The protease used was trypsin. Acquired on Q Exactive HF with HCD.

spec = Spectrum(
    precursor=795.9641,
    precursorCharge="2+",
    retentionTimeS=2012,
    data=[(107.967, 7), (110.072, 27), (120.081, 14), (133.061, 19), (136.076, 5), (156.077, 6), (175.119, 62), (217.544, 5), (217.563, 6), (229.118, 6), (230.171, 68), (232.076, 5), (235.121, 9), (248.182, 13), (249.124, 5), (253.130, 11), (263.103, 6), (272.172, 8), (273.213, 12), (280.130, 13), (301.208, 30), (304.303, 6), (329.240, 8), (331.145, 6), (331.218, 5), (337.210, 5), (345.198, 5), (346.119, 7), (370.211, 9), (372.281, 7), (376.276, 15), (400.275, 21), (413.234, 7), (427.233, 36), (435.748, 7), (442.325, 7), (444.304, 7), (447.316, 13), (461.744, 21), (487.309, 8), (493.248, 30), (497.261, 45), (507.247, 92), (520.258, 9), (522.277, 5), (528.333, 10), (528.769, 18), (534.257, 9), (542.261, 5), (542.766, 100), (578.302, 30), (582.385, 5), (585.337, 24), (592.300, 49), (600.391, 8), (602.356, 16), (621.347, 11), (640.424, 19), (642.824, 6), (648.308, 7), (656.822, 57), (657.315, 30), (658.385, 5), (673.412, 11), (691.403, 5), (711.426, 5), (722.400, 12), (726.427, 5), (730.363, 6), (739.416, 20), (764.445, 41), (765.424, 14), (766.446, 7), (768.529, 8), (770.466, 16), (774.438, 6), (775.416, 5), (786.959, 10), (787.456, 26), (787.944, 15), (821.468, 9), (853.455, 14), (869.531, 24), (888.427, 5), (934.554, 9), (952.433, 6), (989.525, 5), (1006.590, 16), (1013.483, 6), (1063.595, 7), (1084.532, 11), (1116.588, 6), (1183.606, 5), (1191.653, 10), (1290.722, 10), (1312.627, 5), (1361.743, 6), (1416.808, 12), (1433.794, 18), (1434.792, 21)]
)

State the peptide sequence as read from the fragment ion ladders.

The precursor appears at m/z 795.9641 with charge 2+; its neutral mass is 1589.914 Da.

y ions read from the C-terminal end; the starting point is water plus a proton (19.018):
y1 175.119: +156.101 = R
y ion 585.337: +410.218 = an open gap
y ion 722.400: +137.063 = H
y ion 821.468: +99.068 = V
y ion 934.554: +113.086 = L/I
y ion 1063.595: +129.041 = E
y ion 1191.653: +128.058 = Q
y ion 1290.722: +99.069 = V
Last y ion to whole peptide (MH+): 300.20 = A with the terminal +229.16

From the N-terminus, the b series, with one proton (1.007) as its origin:
b1 301.208: +300.201 = A with the terminal +229.16
b2 400.275: +99.067 = V
b3 528.333: +128.058 = Q
b5 770.466: +242.133 = perhaps E + L/I (order unknown)
b6 869.531: +99.065 = V
b7 1006.590: +137.059 = H
b ion 1416.808: +410.218 = an open gap
From the last b ion up to MH+ less water: 156.10 = R

That gives [TMT6plex]-AVQELVH[gap 410.218]R; these steps do not settle the rest. Each L may be isoleucine.

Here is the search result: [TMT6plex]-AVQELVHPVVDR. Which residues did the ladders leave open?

The gap of 410.218 is PVVD, calculated 410.217.
The peptide's calculated mass is 1589.909 Da.

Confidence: high
Explained peaks: [(110.072, "imm. H"), (175.119, "y1"), (230.171, "whole tag"), (273.213, "a1"), (301.208, "b1"), (372.281, "a2"), (400.275, "b2"), (528.333, "b3"), (585.337, "y5"), (722.400, "y6"), (770.466, "b5"), (786.959, "prec-H2O²⁺"), (787.456, "prec-NH3²⁺"), (821.468, "y7"), (869.531, "b6"), (934.554, "y8"), (1006.590, "b7"), (1063.595, "y9"), (1191.653, "y10"), (1290.722, "y11"), (1416.808, "b11")]